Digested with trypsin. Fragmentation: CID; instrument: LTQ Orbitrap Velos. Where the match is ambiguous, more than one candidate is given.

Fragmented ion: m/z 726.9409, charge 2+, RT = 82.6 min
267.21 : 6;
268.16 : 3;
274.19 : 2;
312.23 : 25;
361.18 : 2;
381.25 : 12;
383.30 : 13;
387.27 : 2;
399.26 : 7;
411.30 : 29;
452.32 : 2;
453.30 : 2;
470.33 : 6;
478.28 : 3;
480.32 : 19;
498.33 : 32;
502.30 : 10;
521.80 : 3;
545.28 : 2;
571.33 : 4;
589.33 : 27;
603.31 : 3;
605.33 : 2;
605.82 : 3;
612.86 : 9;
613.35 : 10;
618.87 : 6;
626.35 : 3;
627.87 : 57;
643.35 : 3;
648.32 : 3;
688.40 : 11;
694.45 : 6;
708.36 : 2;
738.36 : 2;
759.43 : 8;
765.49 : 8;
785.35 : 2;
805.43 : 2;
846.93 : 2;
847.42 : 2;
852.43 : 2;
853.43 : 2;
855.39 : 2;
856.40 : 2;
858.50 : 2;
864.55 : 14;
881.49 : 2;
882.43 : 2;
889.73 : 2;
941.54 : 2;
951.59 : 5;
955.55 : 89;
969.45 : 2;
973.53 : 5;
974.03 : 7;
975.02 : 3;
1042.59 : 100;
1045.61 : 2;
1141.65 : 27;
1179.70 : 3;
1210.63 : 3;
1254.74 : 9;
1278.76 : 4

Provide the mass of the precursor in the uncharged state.
1451.867 Da. Working: subtract the proton mass 1.00728 from the m/z, then multiply by 2.

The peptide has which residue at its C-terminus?
Arginine, written R.

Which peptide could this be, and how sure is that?
1) VVLVSPVAVSDLVR	firm, 99%

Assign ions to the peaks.
1042.59 y(10) | 955.55 y(9) | 627.87 y(12)(2+) | 498.33 b(5) | 411.30 b(4) | 589.33 y(5) | 1141.65 y(11) | 312.23 b(3) | 480.32 b(5)-18 | 864.55 b(9) | 383.30 a(4) | 688.40 y(6) | 502.30 y(4) | 1254.74 y(12) | 759.43 y(7) | 765.49 b(8) | 399.26 VLVS internal | 618.87 y(12)-18(2+) | 694.45 b(7) | 470.33 a(5) | 951.59 b(10) | 1278.76 b(13) | 571.33 y(11)(2+) | 521.80 y(10)(2+) | 1179.70 b(12) | 478.28 y(9)(2+) | 268.16 PVA internal | 387.27 y(3) | 858.50 y(8) | 274.19 y(2)

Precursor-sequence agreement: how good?
-2.7 ppm, based on a calculated m/z of 726.9429.

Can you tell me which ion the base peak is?
m/z 1042.59 = y(10); the last 10 residues (SPVAVSDLVR), charge 1+.

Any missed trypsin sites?
No missed sites.